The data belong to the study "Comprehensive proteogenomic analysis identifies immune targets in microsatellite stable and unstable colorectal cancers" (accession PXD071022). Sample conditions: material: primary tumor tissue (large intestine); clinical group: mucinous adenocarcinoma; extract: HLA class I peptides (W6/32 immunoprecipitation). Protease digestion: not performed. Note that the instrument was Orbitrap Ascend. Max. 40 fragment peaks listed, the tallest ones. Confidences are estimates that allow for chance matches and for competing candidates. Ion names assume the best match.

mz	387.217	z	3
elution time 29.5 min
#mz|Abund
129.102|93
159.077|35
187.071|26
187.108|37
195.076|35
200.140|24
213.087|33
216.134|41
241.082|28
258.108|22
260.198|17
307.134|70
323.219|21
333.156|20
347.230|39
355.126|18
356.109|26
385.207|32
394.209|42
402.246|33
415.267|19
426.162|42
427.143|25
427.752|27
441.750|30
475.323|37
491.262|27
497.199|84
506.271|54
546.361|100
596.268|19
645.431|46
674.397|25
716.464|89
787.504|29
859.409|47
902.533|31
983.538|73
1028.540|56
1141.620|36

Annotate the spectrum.
mz,ion
159.077,internal-DA-CO
187.071,internal-DA
200.140,internal-AK
216.134,internal-KS
241.082,b2-NH3
258.108,b2
260.198,y2
323.219,y6^2+
347.230,y3
355.126,b3-H2O
356.109,b3-NH3
415.267,internal-AKSK
426.162,b4-H2O
427.143,b4-NH3
475.323,y4
497.199,b5-H2O
546.361,y5
596.268,b6-H2O
645.431,y6
716.464,y7
787.504,y8
902.533,y9
1028.540,b10

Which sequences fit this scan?
QEDAAVAKSKL
Estimated confidence: very high, 99%

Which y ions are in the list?
y2, y3, y4, y5, y6, y7, y8 and y9.

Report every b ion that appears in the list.
b2 and b10.

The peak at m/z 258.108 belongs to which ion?
The ion observed at m/z 258.108 is b2. It represents the first 2 residues (QE), charge 1+.

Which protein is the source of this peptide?
Ribosome-binding protein 1 (RRBP1, Q9P2E9), residues 713 to 723.